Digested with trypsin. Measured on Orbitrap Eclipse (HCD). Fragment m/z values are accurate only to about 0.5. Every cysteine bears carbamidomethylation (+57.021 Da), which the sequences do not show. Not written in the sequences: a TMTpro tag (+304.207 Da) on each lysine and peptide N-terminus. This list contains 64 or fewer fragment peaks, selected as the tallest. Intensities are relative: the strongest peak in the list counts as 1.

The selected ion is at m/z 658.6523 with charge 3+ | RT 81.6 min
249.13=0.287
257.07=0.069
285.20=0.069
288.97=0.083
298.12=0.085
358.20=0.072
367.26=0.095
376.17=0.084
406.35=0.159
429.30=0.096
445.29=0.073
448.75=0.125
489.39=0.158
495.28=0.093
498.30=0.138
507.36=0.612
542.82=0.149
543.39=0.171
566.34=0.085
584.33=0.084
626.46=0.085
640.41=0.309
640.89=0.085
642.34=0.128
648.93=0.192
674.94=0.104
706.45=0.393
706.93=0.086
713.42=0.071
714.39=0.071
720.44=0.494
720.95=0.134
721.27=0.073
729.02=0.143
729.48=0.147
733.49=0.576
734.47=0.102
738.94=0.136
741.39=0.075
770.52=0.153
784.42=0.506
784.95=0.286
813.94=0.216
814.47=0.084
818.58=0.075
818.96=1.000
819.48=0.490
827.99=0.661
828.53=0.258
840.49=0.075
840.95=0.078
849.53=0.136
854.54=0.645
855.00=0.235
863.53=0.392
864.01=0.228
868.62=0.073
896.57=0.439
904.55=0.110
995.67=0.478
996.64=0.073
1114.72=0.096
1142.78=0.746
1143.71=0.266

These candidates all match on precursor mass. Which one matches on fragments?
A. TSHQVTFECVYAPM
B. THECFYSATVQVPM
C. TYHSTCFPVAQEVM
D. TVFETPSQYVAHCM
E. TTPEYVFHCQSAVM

E, which is TTPEYVFHCQSAVM.

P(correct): 0.99
Peaks accounted for:
249.13 y2+
406.35 b1+
489.39 b2-H2O+
507.36 b2+
640.41 b8++
720.44 b9++
733.49 b4+
784.42 b10++
818.96 b11-H2O++
827.99 b11++
854.54 b12-H2O++
863.53 b12++
868.62 a5+
896.57 b5+
995.67 b6+
996.64 b6+ iso1
1142.78 b7+
1143.71 b7+ iso1